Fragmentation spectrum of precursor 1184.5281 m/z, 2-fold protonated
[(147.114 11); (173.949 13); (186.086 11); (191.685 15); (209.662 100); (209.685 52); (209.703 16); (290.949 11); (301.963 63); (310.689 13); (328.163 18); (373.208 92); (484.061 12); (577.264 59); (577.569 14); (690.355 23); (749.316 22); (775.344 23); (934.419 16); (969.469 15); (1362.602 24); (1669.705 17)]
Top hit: AAANLEEFC[Carbamidomethyl]GGSLNEDIGM[Oxidation]PEK
Match confidence: 90%
PTMs: carbamidomethylation on C9 and oxidation on M19 | Formula: C98H154N26O38S2 | Explained intensity: 42% | Bond coverage: 8 of 21 | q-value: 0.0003 | Protein match: Coronatine-insensitive protein 1 (COI1, O04197) | Location: 241-262 | Precursor neutral mass: 2367.042 Da
Ion assignments:
147.114: y(1)
186.086: int. AN
328.163: b(4)
373.208: y(3)
577.264: y(5)
690.355: y(6)
934.419: y(8)
1362.602: y(13)
1669.705: y(15)

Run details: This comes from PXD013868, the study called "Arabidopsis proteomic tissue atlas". The sample is from Arabidopsis thaliana. Atlas of the proteome and phosphoproteome of 30 tissues of Arabidopsis thaliana Col-0, with protein complex profiling by size-exclusion chromatography in leaf, flower and root, and a seed protein chase experiment with cycloheximide or MG132 over 8 to 24 h. Each sample was deeply fractionated offline, so runs are fractions of samples. Tissues homogenized, trypsin digested; full proteome fractionated by hydrophilic strong anion exchange (24 fractions), phosphopeptides IMAC-enriched and basic RP fractionated; native SEC (Superose 6, 80 fractions); DDA on Q Exactive HF. The sample: strain: Columbia-0; genotype: wild type. Protease used: trypsin. MS2 spectra: HCD, acquired on Q Exactive HF.